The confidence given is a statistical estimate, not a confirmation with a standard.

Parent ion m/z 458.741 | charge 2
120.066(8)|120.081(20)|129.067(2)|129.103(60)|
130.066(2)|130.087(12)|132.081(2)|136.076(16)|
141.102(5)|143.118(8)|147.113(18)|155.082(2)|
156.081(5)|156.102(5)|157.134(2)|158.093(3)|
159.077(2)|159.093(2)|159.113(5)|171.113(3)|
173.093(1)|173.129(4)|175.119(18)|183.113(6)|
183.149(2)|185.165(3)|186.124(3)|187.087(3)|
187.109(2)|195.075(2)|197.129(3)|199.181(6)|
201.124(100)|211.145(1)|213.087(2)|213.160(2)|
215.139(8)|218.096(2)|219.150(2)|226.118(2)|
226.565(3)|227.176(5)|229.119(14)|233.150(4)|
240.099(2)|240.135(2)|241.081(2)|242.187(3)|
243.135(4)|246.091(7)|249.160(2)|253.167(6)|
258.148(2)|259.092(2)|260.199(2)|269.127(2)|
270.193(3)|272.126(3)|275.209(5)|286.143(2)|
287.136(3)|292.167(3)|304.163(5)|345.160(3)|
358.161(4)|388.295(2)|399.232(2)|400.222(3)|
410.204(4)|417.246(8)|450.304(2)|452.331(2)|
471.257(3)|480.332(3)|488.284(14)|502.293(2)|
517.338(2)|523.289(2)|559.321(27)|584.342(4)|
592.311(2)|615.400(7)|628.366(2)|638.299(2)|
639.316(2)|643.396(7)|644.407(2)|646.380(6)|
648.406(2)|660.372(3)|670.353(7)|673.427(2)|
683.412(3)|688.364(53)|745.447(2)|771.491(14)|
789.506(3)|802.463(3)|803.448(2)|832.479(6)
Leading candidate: DIEAALER
Match confidence: almost certain
Modifications: none
Elemental formula: C38H65N11O15
Theoretical neutral mass: 915.4662 Da
Share of listed intensity explained: 43%
Bond coverage: 6 of 7
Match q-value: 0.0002
Taxon: Fervidobacterium pennivorans
Observed mass: 915.467 Da
Order taken from the database: D1-I2
Peak assignments:
a2+ 201.124
y6+ 688.364
y5+ 559.321
y1+ 175.119
b2+ 229.119
y4+ 488.284
internal-IE-CO 215.139
y3+ 417.246
y6-H2O+ 670.353
y2+ 304.163
b3+ 358.161
internal-IE 243.135
y3-NH3+ 400.222
y2-NH3+ 287.136
y4-NH3+ 471.257
internal-EAA 272.126
y1-NH3+ 158.093
y3-H2O+ 399.232

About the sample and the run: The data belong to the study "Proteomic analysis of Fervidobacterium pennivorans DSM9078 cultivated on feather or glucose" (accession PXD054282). The sample was prepared from Fervidobacterium pennivorans DSM 9078. Sample details: strain: DSM 9078; genome: CP003260. The protease used was trypsin. Spectrometer: Orbitrap Exploris 480.